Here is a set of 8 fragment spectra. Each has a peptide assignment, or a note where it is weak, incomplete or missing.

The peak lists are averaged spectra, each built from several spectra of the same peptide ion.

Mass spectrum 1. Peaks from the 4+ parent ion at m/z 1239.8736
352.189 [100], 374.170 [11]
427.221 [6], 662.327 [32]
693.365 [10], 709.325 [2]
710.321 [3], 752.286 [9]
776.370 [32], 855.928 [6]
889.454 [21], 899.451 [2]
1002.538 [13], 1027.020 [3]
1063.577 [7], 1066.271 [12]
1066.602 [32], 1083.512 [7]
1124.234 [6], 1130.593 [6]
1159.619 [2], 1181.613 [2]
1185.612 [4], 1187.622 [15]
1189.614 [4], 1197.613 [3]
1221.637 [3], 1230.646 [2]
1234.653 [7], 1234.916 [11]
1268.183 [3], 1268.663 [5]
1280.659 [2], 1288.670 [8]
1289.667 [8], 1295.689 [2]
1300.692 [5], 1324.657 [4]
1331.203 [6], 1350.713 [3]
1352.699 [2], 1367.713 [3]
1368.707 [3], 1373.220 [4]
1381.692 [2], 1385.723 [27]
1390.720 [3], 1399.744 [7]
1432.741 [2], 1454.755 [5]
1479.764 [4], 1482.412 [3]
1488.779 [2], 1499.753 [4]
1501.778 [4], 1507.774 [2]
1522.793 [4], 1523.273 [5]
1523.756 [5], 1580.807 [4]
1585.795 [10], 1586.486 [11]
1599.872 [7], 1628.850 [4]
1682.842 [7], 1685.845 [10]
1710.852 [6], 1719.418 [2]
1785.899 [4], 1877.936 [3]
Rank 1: TVPTLDN[Deamidated]WQLDLQGISDKLDGVKVVYVC[Carbamidomethyl]SPN[Deamidated]NPTGQLINPQDFR
Probability: 25%
Also possible: TVPTLDNWQLDLQGISDKLDGVKVVYVC[Carbamidomethyl]SPN[Deamidated]N[Deamidated]PTGQLINPQDFR (25%); TVPTLDN[Deamidated]WQLDLQGISDKLDGVKVVYVC[Carbamidomethyl]SPNN[Deamidated]PTGQLINPQDFR (20%); TVPTLDN[Deamidated]WQ[Deamidated]LDLQGISDKLDGVKVVYVC[Carbamidomethyl]SPNNPTGQLINPQDFR (5%); something else (25%)
The peaks do not settle the modification site.
Identified fragments, assuming the first: 427.221 internal-PTLD | 662.327 y5 | 693.365 y12^2 | 776.370 y6 | 889.454 y7 | 1002.538 y8 | 1130.593 y9 | 1187.622 y10 | 1288.670 y11 | 1289.667 y11 iso1 | 1367.713 y12-H2O | 1368.707 y12-H2O iso1 | 1385.723 y12 | 1482.412 y39^3 | 1499.753 y13

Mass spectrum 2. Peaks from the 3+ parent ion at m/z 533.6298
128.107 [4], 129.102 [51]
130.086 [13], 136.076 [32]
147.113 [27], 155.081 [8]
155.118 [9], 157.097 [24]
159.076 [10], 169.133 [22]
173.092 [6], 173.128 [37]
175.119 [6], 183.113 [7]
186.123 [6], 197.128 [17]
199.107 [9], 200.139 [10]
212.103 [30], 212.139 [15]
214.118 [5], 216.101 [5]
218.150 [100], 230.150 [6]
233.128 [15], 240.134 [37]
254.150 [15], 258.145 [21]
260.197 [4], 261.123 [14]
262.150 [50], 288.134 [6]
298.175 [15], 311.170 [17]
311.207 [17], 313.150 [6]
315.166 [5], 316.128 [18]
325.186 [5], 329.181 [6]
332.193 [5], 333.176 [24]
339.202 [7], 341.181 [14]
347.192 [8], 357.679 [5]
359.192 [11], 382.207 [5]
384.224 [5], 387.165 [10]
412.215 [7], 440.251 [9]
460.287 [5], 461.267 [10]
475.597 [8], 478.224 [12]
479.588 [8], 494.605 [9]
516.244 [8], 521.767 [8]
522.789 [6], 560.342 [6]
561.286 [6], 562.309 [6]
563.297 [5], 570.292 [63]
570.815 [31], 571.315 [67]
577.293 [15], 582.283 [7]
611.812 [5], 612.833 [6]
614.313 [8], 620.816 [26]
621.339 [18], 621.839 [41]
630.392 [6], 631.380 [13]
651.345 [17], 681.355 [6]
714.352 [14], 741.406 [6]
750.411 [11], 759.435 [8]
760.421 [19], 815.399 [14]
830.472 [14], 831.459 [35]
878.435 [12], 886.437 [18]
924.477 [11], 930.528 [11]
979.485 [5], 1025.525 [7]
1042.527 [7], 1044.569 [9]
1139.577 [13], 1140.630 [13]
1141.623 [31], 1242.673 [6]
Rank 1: VGTVTPNVAEAVKN[Deamidated]AK
Probability: 98%
Also possible: -
Identified fragments: 129.102 a2 | 130.086 y1-NH3 | 147.113 y1 | 157.097 b2 | 159.076 internal-GT | 186.123 internal-NV-CO | 199.107 internal-TP | 200.139 y2-H2O | 212.103 internal-PN | 214.118 internal-NV | 218.150 y2 | 230.150 a3 | 240.134 b3-H2O | 258.145 b3 | 298.175 internal-VTP | 311.170 internal-PNV | 313.150 internal-TPN | 315.166 y3-H2O | 333.176 y3 | 339.202 b4-H2O | 359.192 internal-GTVT | 382.207 internal-PNVA | 412.215 internal-VTPN | 440.251 b5-H2O | 522.789 y10^2 | 560.342 y5 | 562.309 y11-H2O^2 | 571.315 y11^2 | 582.283 internal-PNVAEA | 612.833 y12-H2O^2 | 621.839 y12^2 | 631.380 y6 | 651.345 b7-H2O | 741.406 y15-H2O^2 | 750.411 y15^2 | 760.421 y7 | 831.459 y8 | 930.528 y9 | 1044.569 y10 | 1141.623 y11 | 1242.673 y12

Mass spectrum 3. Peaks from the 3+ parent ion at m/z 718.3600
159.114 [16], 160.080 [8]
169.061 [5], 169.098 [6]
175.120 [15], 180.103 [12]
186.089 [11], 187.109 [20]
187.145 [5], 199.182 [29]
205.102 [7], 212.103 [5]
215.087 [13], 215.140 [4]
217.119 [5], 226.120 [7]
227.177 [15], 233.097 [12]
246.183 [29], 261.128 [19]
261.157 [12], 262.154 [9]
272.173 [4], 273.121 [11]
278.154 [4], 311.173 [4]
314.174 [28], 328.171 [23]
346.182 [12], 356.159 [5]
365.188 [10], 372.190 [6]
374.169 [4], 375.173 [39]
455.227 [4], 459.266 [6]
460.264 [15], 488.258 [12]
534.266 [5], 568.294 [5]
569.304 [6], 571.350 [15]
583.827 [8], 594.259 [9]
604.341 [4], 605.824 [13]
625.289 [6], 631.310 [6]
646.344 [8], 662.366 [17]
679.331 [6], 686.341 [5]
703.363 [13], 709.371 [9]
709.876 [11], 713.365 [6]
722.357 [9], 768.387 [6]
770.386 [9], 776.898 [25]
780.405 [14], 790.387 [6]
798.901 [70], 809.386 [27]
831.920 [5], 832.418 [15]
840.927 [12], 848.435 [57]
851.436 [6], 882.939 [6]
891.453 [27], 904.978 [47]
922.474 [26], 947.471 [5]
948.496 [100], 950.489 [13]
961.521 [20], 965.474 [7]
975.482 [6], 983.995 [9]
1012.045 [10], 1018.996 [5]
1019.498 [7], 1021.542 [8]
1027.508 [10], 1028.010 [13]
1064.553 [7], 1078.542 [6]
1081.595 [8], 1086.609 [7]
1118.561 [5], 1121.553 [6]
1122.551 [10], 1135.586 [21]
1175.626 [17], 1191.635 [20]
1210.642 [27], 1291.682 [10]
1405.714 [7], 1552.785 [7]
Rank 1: VSGQTQFNGVNVLSKNDSMK
Probability: 99%
Also possible: -
Identified fragments: 159.114 a2 | 169.098 b2-H2O | 187.109 b2 | 226.120 b3-H2O | 261.128 y2-NH3 | 273.121 internal-SGQ | 278.154 y2 | 365.188 y3 | 372.190 b4 | 374.169 internal-SGQT | 455.227 b5-H2O | 568.294 y10^2 | 594.259 y5 | 646.344 y12^2 | 703.363 y13^2 | 722.357 y6 | 768.387 y14-NH3^2 | 776.898 y14^2 | 809.386 y7 | 831.920 y15-H2O^2 | 832.418 y15-NH3^2 | 840.927 y15^2 | 882.939 y16-NH3^2 | 891.453 y16^2 | 922.474 y8 | 975.482 y18-NH3^2 | 983.995 y18^2 | 1018.996 y19-NH3^2 | 1019.498 y19-NH3^2 iso1 | 1021.542 y9 | 1027.508 y19^2 | 1028.010 y19^2 iso1 | 1118.561 y10-NH3 | 1135.586 y10 | 1291.682 y12 | 1405.714 y13 | 1552.785 y14

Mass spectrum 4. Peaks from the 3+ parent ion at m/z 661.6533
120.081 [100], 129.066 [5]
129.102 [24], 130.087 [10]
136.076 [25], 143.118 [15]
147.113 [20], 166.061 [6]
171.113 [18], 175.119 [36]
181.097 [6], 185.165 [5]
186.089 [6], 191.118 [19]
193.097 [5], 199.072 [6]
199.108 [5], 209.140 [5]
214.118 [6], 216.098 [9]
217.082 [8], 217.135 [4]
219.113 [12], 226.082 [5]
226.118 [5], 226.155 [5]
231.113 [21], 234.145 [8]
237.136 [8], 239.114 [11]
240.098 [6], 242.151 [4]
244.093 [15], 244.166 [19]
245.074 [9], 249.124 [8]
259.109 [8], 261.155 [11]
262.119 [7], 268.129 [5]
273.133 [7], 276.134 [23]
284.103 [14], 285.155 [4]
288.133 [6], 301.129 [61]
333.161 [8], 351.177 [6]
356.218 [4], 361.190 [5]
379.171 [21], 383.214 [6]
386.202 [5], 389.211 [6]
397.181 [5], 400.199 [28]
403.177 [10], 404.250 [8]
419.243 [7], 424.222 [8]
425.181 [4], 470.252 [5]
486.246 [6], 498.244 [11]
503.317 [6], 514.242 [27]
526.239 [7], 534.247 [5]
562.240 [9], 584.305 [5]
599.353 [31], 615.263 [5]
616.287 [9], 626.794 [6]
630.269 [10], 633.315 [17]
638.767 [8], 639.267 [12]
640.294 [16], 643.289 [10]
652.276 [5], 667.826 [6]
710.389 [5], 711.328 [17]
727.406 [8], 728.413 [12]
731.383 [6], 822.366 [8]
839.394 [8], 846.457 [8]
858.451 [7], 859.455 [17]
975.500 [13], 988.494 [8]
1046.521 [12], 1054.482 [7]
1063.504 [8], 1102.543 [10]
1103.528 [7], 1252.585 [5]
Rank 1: VAN[Deamidated]GIQFPTSQQASEYNK
Probability: 99%
Also possible: -
Identified fragments: 120.081 Imm-F | 129.102 y1-H2O | 130.087 y1-NH3 | 136.076 Imm-Y | 143.118 a2 | 147.113 y1 | 171.113 b2 | 244.093 internal-AN[Deamidated]G | 261.155 y2 | 268.129 b3-H2O | 424.222 y3 | 584.305 b6 | 626.794 y11^2 | 640.294 y5 | 711.328 y6 | 731.383 b7 | 822.366 y7-NH3 | 839.394 y7 | 1054.482 y9 | 1252.585 y11

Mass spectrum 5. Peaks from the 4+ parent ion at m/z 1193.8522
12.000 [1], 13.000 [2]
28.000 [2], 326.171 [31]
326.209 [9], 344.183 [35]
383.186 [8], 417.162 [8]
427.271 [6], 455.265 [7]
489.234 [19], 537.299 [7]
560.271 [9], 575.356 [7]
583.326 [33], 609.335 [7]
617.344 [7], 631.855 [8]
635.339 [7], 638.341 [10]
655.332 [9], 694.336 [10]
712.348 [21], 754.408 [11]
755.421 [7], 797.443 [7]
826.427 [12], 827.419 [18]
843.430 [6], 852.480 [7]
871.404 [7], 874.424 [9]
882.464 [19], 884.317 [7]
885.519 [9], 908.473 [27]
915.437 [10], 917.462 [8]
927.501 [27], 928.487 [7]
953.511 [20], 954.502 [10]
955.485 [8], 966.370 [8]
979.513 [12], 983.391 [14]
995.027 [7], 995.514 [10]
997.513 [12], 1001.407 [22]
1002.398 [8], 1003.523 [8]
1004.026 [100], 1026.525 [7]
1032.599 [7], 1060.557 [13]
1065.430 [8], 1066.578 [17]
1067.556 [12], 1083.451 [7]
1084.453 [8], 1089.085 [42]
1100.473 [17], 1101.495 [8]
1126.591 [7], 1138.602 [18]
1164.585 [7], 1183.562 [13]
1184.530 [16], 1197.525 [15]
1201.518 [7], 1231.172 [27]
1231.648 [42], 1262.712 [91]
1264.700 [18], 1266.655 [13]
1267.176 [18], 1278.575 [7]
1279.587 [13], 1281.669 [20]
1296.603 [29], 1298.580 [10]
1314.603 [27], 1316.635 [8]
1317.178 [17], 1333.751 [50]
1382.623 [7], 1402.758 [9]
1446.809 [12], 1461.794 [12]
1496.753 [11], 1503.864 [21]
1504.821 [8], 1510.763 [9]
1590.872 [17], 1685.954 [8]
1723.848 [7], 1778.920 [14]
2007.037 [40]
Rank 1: VSFSYDGNMVTLPVEISEGLTAGQ[Deamidated]VGLPMGMSGIAPVLAGAHLEDLK
Probability: 50%
Also possible: VSFSYDGN[Deamidated]MVTLPVEISEGLTAGQVGLPMGMSGIAPVLAGAHLEDLK (50%)
The peaks do not settle the modification site.
Identified fragments, assuming the first: 326.171 internal-PVE | 417.162 internal-PMGM | 583.326 y11^2 | 617.344 y5 | 631.855 y12^2 | 655.332 internal-PVEISE | 754.408 y6 | 755.421 y6 iso1 | 852.480 y17-H2O^2 | 882.464 y8 | 953.511 y9 | 954.502 y9 iso1 | 955.485 y19^2 | 983.391 b9-H2O | 995.027 y20-H2O^2 | 995.514 y20-NH3^2 | 1001.407 b9 | 1002.398 b9 iso1 | 1004.026 y20^2 | 1060.557 y21^2 | 1066.578 y10 | 1083.451 b10-NH3 | 1084.453 b10-NH3 iso1 | 1089.085 y22^2 | 1100.473 b10 | 1101.495 b10 iso1 | 1138.602 y23^2 | 1184.530 b11-NH3 | 1201.518 b11 | 1231.648 y25^2 | 1262.712 y12 | 1267.176 y26^2 | 1296.603 b12-H2O | 1314.603 b12 | 1333.751 y13 | 1402.758 y29^2 | 1446.809 y14 | 1503.864 y15 | 1510.763 b14 | 1590.872 y16 | 1778.920 y18 | 2007.037 y20

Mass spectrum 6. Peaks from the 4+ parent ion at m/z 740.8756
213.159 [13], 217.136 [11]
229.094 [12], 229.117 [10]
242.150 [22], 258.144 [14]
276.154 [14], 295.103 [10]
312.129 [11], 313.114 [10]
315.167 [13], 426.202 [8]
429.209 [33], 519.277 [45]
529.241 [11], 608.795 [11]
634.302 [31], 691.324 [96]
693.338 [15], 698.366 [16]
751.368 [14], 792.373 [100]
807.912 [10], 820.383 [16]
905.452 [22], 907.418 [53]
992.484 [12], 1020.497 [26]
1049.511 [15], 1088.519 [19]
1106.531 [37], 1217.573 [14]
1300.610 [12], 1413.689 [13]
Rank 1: TVNNDTLTIREGDALLQGGSLTGN[Deamidated]GSVEK
Probability: 90%
Also possible: -
Identified fragments: 229.094 internal-NN | 229.117 internal-VE | 242.150 internal-LQ | 258.144 y2-H2O | 276.154 y2 | 315.167 b3 | 429.209 b4 | 519.277 y5 | 608.795 y13-H2O^2 | 634.302 y6 | 691.324 y7 | 792.373 y8 | 905.452 y9 | 992.484 y10 | 1049.511 y11 | 1088.519 y12-H2O | 1106.531 y12 | 1217.573 y13-NH3

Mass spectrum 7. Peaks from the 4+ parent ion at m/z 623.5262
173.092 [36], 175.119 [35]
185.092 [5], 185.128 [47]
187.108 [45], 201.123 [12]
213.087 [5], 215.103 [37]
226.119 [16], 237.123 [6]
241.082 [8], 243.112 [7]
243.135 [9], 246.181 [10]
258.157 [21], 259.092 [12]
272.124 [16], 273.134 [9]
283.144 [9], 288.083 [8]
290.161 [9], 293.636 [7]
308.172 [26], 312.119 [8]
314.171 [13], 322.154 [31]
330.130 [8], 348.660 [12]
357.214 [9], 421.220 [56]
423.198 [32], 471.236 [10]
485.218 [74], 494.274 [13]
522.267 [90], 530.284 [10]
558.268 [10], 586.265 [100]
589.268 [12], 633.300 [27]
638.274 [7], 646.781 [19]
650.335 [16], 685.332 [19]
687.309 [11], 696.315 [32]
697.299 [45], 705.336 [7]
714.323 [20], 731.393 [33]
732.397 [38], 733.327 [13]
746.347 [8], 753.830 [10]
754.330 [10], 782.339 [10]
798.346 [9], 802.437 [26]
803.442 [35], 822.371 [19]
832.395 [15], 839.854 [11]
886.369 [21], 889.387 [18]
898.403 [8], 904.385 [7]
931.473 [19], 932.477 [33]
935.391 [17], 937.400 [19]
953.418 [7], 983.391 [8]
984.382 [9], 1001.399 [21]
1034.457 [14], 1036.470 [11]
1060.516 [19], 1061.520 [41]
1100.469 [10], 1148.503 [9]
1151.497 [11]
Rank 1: VDGLHYFSDNKDVDGDQTYM[Oxidation]R
Probability: 99%
Also possible: -
Identified fragments: 175.119 y1 | 187.108 a2 | 215.103 b2 | 243.112 y3^2 | 258.157 y2-CH4SO | 272.124 b3 | 288.083 internal-DGD | 293.636 y4^2 | 308.172 internal-GLH | 322.154 y2 | 330.130 internal-DVD | 348.660 y5-H2O^2 | 421.220 y3-CH4SO | 423.198 internal-DGLH | 471.236 internal-GLHY | 485.218 y3 | 494.274 a5 | 522.267 b5 | 586.265 y4 | 650.335 y5-CH4SO | 685.332 b6 | 687.309 b12-H2O^2 | 696.315 b12^2 | 697.299 y5-NH3 | 714.323 y5 | 822.371 y7-CH4SO | 832.395 b7 | 886.369 y7 | 889.387 b16^2 | 937.400 y8-CH4SO | 953.418 b17^2 | 983.391 y8-H2O | 984.382 y8-NH3 | 1001.399 y8 | 1034.457 b9 | 1036.470 y9-CH4SO | 1100.469 y9 | 1148.503 b10 | 1151.497 y10-CH4SO

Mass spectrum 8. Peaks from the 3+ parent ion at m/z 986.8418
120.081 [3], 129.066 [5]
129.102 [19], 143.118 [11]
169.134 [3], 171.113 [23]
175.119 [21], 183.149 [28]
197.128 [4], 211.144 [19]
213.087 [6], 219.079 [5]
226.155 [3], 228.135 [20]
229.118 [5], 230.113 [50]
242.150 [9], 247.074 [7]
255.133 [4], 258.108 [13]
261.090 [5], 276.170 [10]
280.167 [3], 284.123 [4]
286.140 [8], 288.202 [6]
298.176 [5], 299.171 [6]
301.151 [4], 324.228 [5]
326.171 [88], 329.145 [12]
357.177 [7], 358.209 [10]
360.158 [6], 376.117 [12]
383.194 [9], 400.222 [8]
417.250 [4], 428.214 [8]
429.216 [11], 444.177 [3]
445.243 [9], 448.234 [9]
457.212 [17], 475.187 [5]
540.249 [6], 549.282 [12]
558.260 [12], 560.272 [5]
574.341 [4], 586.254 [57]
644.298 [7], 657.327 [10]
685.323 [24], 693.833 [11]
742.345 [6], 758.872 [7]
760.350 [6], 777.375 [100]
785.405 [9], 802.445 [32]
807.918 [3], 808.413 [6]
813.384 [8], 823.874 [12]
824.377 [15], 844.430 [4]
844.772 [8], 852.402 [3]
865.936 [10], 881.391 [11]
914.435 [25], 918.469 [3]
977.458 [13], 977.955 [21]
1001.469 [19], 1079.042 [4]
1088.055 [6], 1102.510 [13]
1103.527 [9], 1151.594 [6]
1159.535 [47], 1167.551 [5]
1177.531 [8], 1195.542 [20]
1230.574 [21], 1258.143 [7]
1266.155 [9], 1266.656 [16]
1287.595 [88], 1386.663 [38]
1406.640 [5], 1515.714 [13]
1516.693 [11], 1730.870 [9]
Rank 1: VAAGEPLLAQQHIEGHYQVDPSLFKPN
Probability: 90%
Also possible: -
Identified fragments: 120.081 Imm-F | 143.118 a2 | 171.113 b2 | 213.087 y2-NH3 | 230.113 y2 | 242.150 b3 | 299.171 b4 | 358.209 y3 | 400.222 a5 | 428.214 b5 | 802.445 y7 | 1079.042 b20^2 | 1266.155 y22^2 | 1266.656 y22^2 iso1

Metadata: Taxonomy: Escherichia coli. Acquired with HCD fragmentation.